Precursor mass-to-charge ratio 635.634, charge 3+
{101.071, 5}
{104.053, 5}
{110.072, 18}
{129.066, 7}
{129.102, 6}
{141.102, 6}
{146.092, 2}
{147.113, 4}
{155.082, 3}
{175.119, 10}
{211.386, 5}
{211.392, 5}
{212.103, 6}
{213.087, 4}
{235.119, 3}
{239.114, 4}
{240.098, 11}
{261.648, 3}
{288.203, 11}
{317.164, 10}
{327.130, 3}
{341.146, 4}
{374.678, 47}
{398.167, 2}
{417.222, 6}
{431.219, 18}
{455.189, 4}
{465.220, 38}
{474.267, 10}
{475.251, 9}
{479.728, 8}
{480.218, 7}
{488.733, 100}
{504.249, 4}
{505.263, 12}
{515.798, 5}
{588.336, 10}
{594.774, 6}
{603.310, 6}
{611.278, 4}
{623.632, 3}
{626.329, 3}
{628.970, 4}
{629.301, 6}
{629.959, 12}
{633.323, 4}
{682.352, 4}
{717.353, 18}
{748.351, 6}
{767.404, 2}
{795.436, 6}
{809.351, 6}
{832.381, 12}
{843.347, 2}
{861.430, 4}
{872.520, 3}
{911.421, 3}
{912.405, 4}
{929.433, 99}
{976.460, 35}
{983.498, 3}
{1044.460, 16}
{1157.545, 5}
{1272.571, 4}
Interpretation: PGRGHQDLDPDNEGELR
Confidence in the match: 99%
Modifications: none
Calculated mass: 1903.8773 Da
Share of listed intensity explained: 78%
Protein: Zinc transporter ZIP10 (SLC39A10, Q9ULF5)
Protein positions: 290-306
Species: Homo sapiens
Precursor neutral mass: 1903.880 Da
Stretches of unproven order: P1-G2, R3-H5, G14-E15
Peak annotations: 101.071 (imm. Q); 110.072 (imm. H); 155.082 (b2); 175.119 (y1); 213.087 (internal DP); 288.203 (y2); 317.164 (b6^2); 327.130 (internal PDN); 374.678 (b7^2); 431.219 (b8^2); 465.220 (y8^2); 474.267 (y4); 479.728 (b9-H2O^2); 480.218 (b9-NH3^2); 488.733 (b9^2); 505.263 (b5); 594.774 (b11^2); 603.310 (y5); 629.959 (prec-NH3^3); 633.323 (b6); 717.353 (y6); 748.351 (b7); 809.351 (b15^2); 832.381 (y7); 861.430 (b8); 911.421 (y8-H2O); 912.405 (y8-NH3); 929.433 (y8); 976.460 (b9); 1044.460 (y9); 1157.545 (y10); 1272.571 (y11)

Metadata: This one is from Homo sapiens. Recorded for this sample: strain: U2OS; material: cells; method: Q Exactive HF. Tandem mass spectra were obtained by HCD.